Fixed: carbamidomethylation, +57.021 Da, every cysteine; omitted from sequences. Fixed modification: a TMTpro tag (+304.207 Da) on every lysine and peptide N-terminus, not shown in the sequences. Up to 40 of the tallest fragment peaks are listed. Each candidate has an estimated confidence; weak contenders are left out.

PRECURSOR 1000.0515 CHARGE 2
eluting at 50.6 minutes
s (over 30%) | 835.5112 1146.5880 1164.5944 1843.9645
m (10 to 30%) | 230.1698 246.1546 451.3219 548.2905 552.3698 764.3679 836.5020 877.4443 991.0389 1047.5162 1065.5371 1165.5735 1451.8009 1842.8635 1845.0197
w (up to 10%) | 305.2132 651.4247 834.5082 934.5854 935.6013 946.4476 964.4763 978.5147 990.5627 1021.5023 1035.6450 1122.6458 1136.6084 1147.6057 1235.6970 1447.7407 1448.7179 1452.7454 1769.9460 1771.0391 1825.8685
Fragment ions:
  835.5112 y_5
  1164.5944 b_9
  1146.5880 b_9-H2O
  548.2905 b_3
  451.3219 y_1
  552.3698 y_2
  1065.5371 b_8
  991.0389 parent-H2O^2
  1047.5162 b_8-H2O
  764.3679 b_5
  877.4443 b_6
  1451.8009 y_11
  1122.6458 y_8
  934.5854 y_6
  964.4763 b_7
  1035.6450 y_7
  305.2132 intact tag
  651.4247 y_3
  1447.7407 b_12
Plausible peptides:
1) GADSELSTVPSVTK: near certain, 99%
Formula: C74[13C]14H149N17[15N]4O30
Calculated monoisotopic mass: 1998.1130 Da
Precursor mass error: -12.3 ppm
Share of listed intensity explained: 62%
Bonds covered: 9 of 13
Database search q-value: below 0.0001
Protein: 28S rRNA (cytosine(4447)-C(5))-methyltransferase (NOP2, P46087)
Protein positions: 656-669
Organism: Homo sapiens
Measured neutral mass: 1998.088 Da

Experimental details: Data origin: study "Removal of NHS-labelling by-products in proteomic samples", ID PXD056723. The study covers Homo sapiens and Bos taurus. The study develops a post-labelling treatment to reverse over-labelling of serine, threonine and tyrosine residues by NHS-ester isobaric (TMT) reagents, aiming to improve identification and quantitation. A BSA/casein digest was treated with methanol, ammonium hydroxide, hydroxylamine or methylamine, and TMTpro-labelled Expi293 human cell peptides were quenched with Tris, hydroxylamine or methylamine, then pooled and phospho-enriched to test compatibility with phosphopeptides. Sample details: strain: Expi293; material: cell line tryptic peptides; treatment: Tris quench. Proteolytic enzyme: trypsin. Fragmentation by HCD; spectra measured on Orbitrap Ascend.